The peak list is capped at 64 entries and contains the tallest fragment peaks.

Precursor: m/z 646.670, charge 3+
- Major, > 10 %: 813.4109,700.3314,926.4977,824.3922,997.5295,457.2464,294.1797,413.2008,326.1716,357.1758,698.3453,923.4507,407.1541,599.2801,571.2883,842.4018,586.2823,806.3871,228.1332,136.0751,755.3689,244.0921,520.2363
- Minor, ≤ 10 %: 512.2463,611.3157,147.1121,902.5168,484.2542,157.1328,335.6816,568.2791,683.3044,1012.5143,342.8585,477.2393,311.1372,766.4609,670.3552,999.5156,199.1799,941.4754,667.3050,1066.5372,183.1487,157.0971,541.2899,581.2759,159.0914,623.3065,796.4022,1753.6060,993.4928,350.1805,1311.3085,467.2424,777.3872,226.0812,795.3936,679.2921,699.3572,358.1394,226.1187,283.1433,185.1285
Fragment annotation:
- y1, 147.1121
- y2, 294.1797
- y3, 457.2464
- y4, 586.2823
- y5, 700.3314
- y6, 813.4109
- y7, 926.4977
- y8, 997.5295
- y12++, 670.3552
- b4, 413.2008
- b5, 599.2801
- b6, 698.3453
- b7, 755.3689
- b8, 842.4018
- b9, 941.4754
- b10, 1012.5143
- y4-H2O, 568.2791
- y5-NH3, 683.3044
- y6-H2O, 795.3936
- b5-H2O, 581.2759
- b8-H2O, 824.3922
- b9-H2O, 923.4507
- a2, 157.0971
- a5, 571.2883
- internal AI-CO, 157.1328
- internal AI, 185.1285
- internal NE-H2O, 226.0812
- internal LN, 228.1332
- internal NE, 244.0921
- internal YF-CO, 283.1433
- internal YF, 311.1372
- internal PLD, 326.1716
- internal LNE, 357.1758
- internal NEY, 407.1541
- internal PLDW, 512.2463
- internal LNEY, 520.2363
- internal PLDWV, 611.3157
- Y immonium, 136.0751
- W immonium, 159.0914
Ranked matches:
* SPLDWVGSVAILNEYFK | confident
Explained intensity: 84% | Bond coverage: 13 of 16 | Source protein: protein-glutamine gamma-glutamyltransferase (MEDL_66631, A0A8S3VN96) | Organism: Mytilus edulis | Measured neutral mass: 1936.988 Da

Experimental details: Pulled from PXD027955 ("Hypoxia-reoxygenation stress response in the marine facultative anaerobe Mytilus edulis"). Sample source (organism): Mytilus edulis. The sample: material: digestive gland mitochondria; extract: phosphoprotein enrichment; treatment: hypoxia-reoxygenation (10 min anoxia, 15 min reoxygenation). Proteins were digested with trypsin. Data acquired on Q Exactive.